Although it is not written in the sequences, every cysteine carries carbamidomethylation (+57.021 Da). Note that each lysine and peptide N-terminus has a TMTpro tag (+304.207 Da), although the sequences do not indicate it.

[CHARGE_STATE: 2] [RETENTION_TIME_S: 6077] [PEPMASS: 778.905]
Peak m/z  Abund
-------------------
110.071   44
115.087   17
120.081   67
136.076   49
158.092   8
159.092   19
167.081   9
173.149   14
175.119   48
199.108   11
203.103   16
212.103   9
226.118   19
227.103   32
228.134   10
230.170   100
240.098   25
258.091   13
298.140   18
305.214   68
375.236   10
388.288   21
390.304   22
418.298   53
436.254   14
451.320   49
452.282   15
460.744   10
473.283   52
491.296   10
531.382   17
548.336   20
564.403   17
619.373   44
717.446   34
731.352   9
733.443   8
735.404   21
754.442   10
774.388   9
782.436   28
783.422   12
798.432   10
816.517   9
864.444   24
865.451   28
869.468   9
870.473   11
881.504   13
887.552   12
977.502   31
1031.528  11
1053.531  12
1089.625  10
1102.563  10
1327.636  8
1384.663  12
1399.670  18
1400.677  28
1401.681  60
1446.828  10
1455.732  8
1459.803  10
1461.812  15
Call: FTTEWDNLAR
P(correct): 0.90
Not ruled out: -
PTMs: only the fixed ones | Calculated monoisotopic mass: 1555.7955 Da | Matched intensity: 21% | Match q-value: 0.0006 | Protein match: Nesprin-1 (SYNE1, Q8NF91) | Protein's organism: Homo sapiens
Matched peaks:
305.214,whole tag
120.081,immonium F
473.283,y4
175.119,y1
159.092,immonium W
452.282,b1
783.422,b4
774.388,y6
158.092,y1-NH3

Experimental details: The sample was obtained from Homo sapiens. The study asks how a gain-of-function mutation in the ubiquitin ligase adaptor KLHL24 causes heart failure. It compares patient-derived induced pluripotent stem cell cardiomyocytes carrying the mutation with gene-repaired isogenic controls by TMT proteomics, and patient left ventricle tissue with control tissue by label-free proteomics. Proteins were digested with trypsin. Instrument: Orbitrap Exploris 480, HCD.